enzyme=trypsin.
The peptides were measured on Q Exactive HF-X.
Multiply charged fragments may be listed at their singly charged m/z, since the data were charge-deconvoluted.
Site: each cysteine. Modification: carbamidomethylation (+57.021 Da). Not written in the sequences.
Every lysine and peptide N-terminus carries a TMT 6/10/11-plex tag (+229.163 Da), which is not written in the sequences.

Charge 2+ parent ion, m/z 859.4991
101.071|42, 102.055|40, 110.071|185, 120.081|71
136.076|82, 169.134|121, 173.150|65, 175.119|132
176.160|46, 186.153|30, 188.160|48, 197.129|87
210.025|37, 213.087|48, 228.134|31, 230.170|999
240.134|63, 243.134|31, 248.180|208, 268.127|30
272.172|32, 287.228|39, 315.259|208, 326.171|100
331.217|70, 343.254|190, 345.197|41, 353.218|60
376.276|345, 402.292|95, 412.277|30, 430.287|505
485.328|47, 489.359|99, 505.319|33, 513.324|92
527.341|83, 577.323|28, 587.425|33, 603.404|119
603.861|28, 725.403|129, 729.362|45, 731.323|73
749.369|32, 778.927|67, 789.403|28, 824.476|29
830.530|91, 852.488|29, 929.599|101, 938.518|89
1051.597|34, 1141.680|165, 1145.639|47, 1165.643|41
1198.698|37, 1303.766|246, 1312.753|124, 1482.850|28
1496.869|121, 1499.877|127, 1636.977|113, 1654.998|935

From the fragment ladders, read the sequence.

Precursor m/z 859.4991, charge 2+, neutral mass 1716.984 Da.

In the y series, reading runs from the C-terminus and begins at water plus a proton (19.018):
y1 376.276: +357.258 = K(+229.16)
y2 489.359: +113.083 = L/I
y3 603.404: +114.045 = N
y5 830.530: +227.126 = a mass that would fit A + R, or L/I + N, or Q + V
y6 929.599: +99.069 = V
y8 1141.680: +212.081 = a mass that would fit D + P
From the final y ion to the whole peptide (MH+): 576.31 = residues left unassigned

b ladder from the N-terminus, baseline proton = 1.007:
b1 343.254: +342.247 = L/I with the terminal +229.16
b2 430.287: +87.033 = S
b3 577.323: +147.036 = M(+15.99)
b5 789.403: +212.080 = a mass that would fit D + P

That gives LSM[+15.9949]<212.080>V<227.126>NLK; these steps do not settle the rest. Each L may be isoleucine.

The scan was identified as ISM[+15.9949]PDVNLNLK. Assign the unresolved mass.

Gap 212.080 -> PD (212.080)
Gap 227.126 -> NL (227.127)
Its calculated mass is 1716.985 Da, and the precursor gives 1716.984.

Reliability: very high
Ions assigned: 230.17 = tag ion, 430.29 = b2, 376.28 = y1, 315.26 = a1, 343.25 = b1, 1141.68 = y8, 725.40 = b5-CH4SO, 603.40 = y3, 929.60 = y6, 489.36 = y2, 402.29 = a2, 513.32 = b3-CH4SO, 830.53 = y5, 938.52 = b7-CH4SO, 1165.64 = b9-CH4SO, 1051.60 = b8-CH4SO, 412.28 = b2-H2O, 824.48 = b6-CH4SO, 789.40 = b5, 577.32 = b3